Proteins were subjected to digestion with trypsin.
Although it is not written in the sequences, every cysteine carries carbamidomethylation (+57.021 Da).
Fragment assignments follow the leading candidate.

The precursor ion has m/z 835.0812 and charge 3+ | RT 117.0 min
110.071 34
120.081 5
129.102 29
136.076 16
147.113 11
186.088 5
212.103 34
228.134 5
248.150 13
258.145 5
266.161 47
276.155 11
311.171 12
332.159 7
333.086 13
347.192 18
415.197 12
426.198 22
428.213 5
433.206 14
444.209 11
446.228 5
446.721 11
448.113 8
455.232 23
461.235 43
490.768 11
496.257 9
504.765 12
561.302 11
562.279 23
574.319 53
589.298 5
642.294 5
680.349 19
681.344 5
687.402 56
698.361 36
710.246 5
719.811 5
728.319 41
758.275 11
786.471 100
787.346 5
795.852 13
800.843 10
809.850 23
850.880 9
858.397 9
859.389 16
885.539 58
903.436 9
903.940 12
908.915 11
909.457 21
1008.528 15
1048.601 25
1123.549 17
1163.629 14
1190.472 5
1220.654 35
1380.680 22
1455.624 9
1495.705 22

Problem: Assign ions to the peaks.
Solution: 147.113 [y1], 276.155 [y2], 347.192 [y3], 461.235 [y4], 574.319 [y5], 687.402 [y6], 786.471 [y7], 885.539 [y8], 1048.601 [y9], 1163.629 [y10], 1220.654 [y11], 1380.680 [y12], 1495.705 [y13], 903.436 [y16 2+], 266.161 [b2], 698.361 [b6], 909.457 [b8], 455.232 [b8 2+], 1008.528 [b9], 504.765 [b9 2+], 1123.549 [b10], 562.279 [b10 2+], 642.294 [b11 2+], 1455.624 [b13], 728.319 [b13 2+], 809.850 [b14 2+], 859.389 [b15 2+], 908.915 [b16 2+], 129.102 [y1-H2O], 258.145 [y2-H2O], 444.209 [y4-NH3], 248.150 [b2-H2O], 680.349 [b6-H2O], 446.228 [b8-H2O 2+], 446.721 [b8-NH3 2+], 496.257 [b9-NH3 2+], 719.811 [b13-NH3 2+], 800.843 [b14-H2O 2+], 186.088 [int. NA], 212.103 [int. PN], 228.134 [int. IN], 311.171 [int. PNV], 332.159 [int. PSF], 333.086 [int. DCG], 426.198 [int. PNVD], 428.213 [int. INAE], 433.206 [int. PSFT], 448.113 [int. DCGD], 110.071 [imm(H)], 120.081 [imm(F)], 136.076 [imm(Y)], 903.940 [y16 2+ iso1]

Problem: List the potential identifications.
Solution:
1) HKPSFTPNVDCGDYVVIINAEK [very high, 99%]

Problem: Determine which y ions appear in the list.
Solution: y1, y2, y3, y4, y5, y6, y7, y8, y9, y10, y11, y12, y13 and y16.

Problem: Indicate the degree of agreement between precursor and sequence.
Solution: Theory gives m/z 835.0810; the error is then +0.2 ppm.

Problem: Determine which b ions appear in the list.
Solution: b2, b6, b8, b9, b10, b11, b13, b14, b15 and b16.